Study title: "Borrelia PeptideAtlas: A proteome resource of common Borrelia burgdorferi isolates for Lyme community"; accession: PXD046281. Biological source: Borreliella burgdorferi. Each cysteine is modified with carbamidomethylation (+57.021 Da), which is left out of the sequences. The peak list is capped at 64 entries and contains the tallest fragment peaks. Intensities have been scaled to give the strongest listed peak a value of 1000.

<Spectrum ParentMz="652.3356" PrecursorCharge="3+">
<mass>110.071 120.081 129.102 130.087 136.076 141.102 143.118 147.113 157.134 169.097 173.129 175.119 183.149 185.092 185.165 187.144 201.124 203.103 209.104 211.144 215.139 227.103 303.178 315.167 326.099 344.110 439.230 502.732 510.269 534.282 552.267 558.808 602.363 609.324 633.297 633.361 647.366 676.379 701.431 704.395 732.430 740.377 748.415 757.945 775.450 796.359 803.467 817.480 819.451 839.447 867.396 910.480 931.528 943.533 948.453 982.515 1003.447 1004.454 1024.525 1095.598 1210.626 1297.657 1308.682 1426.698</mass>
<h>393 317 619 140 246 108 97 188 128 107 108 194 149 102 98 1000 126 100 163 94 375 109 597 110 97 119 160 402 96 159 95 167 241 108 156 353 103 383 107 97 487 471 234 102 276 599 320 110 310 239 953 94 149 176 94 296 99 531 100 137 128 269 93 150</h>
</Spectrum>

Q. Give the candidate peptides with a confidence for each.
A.
* TINSLESDLYATIACRK (confident, 99%)

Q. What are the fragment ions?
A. y1 147.113, y4 534.282, y5 647.366, y6 748.415, y7 819.451, y8 982.515, y9 1095.598, y10 1210.626, y11 1297.657, y12 1426.698, b2 215.139, y1-H2O 129.102, y1-NH3 130.087, a2 187.144, internal-INS 315.167, immonium Y 136.076